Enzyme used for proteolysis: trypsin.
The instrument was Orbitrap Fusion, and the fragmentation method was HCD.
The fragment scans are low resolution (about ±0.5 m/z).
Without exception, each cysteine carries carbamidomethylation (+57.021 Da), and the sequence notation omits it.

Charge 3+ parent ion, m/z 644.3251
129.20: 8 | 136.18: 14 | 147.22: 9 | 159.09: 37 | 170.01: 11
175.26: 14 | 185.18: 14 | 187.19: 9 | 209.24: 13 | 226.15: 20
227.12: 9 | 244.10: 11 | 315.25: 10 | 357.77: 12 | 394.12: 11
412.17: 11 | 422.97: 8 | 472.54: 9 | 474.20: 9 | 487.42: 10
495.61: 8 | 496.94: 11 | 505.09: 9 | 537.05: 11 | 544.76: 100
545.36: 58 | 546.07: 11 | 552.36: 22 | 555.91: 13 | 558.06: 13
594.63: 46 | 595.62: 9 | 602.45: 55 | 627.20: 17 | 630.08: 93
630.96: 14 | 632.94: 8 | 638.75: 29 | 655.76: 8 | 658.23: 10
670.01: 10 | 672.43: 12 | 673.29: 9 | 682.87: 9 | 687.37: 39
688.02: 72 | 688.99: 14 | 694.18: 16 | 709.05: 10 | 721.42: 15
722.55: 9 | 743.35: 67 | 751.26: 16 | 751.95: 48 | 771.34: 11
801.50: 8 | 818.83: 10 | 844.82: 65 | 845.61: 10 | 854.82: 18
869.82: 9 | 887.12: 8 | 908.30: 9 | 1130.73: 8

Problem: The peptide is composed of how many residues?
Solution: It contains 16 residues.

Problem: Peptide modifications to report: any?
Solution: None to report.

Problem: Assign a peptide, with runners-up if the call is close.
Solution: ENWQDAVPYRPGVMIR
Reliability: 99%
Close rivals: none

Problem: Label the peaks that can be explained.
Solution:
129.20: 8 n/a | 136.18: 14 Y immonium | 147.22: 9 n/a | 159.09: 37 W immonium | 170.01: 11 n/a
175.26: 14 y1 | 185.18: 14 n/a | 187.19: 9 n/a | 209.24: 13 n/a | 226.15: 20 b2-H2O
227.12: 9 n/a | 244.10: 11 b2 | 315.25: 10 n/a | 357.77: 12 n/a | 394.12: 11 n/a
412.17: 11 b3-H2O | 422.97: 8 n/a | 472.54: 9 n/a | 474.20: 9 n/a | 487.42: 10 n/a
495.61: 8 n/a | 496.94: 11 n/a | 505.09: 9 n/a | 537.05: 11 n/a | 544.76: 100 y9^2
545.36: 58 n/a | 546.07: 11 n/a | 552.36: 22 b9^2 | 555.91: 13 n/a | 558.06: 13 n/a
594.63: 46 y10^2 | 595.62: 9 n/a | 602.45: 55 n/a | 627.20: 17 n/a | 630.08: 93 y11^2
630.96: 14 n/a | 632.94: 8 n/a | 638.75: 29 n/a | 655.76: 8 n/a | 658.23: 10 n/a
670.01: 10 b11-H2O^2 | 672.43: 12 y6 | 673.29: 9 n/a | 682.87: 9 n/a | 687.37: 39 y12^2
688.02: 72 n/a | 688.99: 14 n/a | 694.18: 16 n/a | 709.05: 10 n/a | 721.42: 15 n/a
722.55: 9 n/a | 743.35: 67 n/a | 751.26: 16 y13^2 | 751.95: 48 n/a | 771.34: 11 n/a
801.50: 8 n/a | 818.83: 10 n/a | 844.82: 65 y14^2 | 845.61: 10 n/a | 854.82: 18 n/a
869.82: 9 n/a | 887.12: 8 n/a | 908.30: 9 n/a | 1130.73: 8 n/a

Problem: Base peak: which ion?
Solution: The identity of the m/z 544.76 peak is y9^2: the last 9 residues (PYRPGVMIR), charge 2+.